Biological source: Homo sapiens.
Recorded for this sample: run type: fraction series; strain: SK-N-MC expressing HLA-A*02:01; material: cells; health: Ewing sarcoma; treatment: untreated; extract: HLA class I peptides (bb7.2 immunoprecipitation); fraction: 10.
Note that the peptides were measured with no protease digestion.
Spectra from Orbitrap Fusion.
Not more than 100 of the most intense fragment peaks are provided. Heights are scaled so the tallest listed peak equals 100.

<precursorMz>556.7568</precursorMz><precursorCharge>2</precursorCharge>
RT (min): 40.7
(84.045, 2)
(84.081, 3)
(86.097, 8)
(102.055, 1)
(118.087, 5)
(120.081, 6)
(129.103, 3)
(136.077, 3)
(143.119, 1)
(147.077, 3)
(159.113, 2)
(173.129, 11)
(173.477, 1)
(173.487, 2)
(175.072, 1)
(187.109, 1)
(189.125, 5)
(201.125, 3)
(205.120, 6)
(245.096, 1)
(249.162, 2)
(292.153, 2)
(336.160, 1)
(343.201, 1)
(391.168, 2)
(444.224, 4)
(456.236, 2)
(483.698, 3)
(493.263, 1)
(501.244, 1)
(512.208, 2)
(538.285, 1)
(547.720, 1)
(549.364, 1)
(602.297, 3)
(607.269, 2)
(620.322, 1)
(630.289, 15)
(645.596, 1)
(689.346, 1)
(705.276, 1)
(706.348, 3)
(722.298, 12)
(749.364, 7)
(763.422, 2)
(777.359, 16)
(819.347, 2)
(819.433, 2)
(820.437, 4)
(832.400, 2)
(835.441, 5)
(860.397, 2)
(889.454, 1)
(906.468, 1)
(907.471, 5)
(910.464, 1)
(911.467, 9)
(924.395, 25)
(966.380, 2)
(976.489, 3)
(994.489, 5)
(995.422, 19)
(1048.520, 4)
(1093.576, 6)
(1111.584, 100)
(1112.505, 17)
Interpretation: RTADGEFM(+15.99)AV
Confidence: 99%
Competing matches: none found
PTMs: oxidation on M8
Intensity explained: 35%
Bonds covered: 6 of 9
Protein: Alpha-methylacyl-CoA racemase (AMACR, Q9UHK6)
Protein's organism: Homo sapiens
Measured neutral mass: 1111.499 Da
Peak identities:
imm(E-H2O)	84.045
imm(E)	102.055
y1	118.087
imm(F)	120.081
y2	189.125
y3	336.160
b4	444.224
b5	501.244
a6	602.297
b6	630.289
a7	749.364
b7	777.359
b8-CH4SO	860.397
b8	924.395
b9	995.422
prec	1112.505
Looks chimeric with: SLM(+15.99)TKEISSV, charge 2, m/z 555.79; its peaks: b2 201.125, y2 205.120, y3 292.153, b6 706.348, y7 763.422, b7 819.433, b8 906.468, y8 910.464